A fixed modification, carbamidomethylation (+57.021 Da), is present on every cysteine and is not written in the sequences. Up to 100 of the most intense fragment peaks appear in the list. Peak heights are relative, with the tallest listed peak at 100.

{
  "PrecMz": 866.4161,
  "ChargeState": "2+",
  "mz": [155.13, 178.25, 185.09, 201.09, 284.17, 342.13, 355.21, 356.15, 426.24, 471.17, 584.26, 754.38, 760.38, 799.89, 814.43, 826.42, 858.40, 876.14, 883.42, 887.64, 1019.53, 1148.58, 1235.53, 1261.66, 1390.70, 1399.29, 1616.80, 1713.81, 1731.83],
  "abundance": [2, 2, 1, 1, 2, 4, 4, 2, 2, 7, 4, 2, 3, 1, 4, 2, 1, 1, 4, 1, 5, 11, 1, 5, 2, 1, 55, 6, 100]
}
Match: DPEEIEK[+8.0142]EEQAAAEK[+8.0142]
Conf.: 99%
Not ruled out: none
Mods: a heavy SILAC label on K7 and a heavy SILAC label on K15
Monoisotopic mass: 1730.8181 Da
Intensity explained: 92%
Bonds covered: 12 of 14
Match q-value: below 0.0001
Measured neutral mass: 1730.818 Da
Fragment annotation: prec 1731.83; y14 1616.80; y10 1148.58; b4 471.17; y11 1261.66; y9 1019.53; b5 584.26; b3 342.13; y3 355.21; y8 883.42; y13^2+ 760.38; y2 284.17; y7 754.38; y12 1390.70; y1 155.13; y4 426.24; PEE internal 356.15; y14-H2O^2+ 799.89; AE internal 201.09; a2 185.09

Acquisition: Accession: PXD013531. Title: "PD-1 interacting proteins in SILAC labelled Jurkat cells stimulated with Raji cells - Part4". Sample from Homo sapiens. Jurkat-PD-1-OST cells mixed with SILAC heavy (Lys8/Arg10) Raji cells plus SEE, lysed in n-dodecyl-β-maltoside, Strep-Tactin affinity purification, trypsin digestion; Orbitrap Fusion Lumos HCD data-dependent acquisition. Sample conditions: strain: Jurkat T cells with heavy-labelled Raji B cells; material: PD-1-OST affinity-purified complexes from cell lysate; extract: Strep-Tactin affinity purification. Digestion protease: trypsin. The data come from Orbitrap Fusion Lumos. Processing: isotope clusters collapsed and converted to charge 1; other peaks left as measured.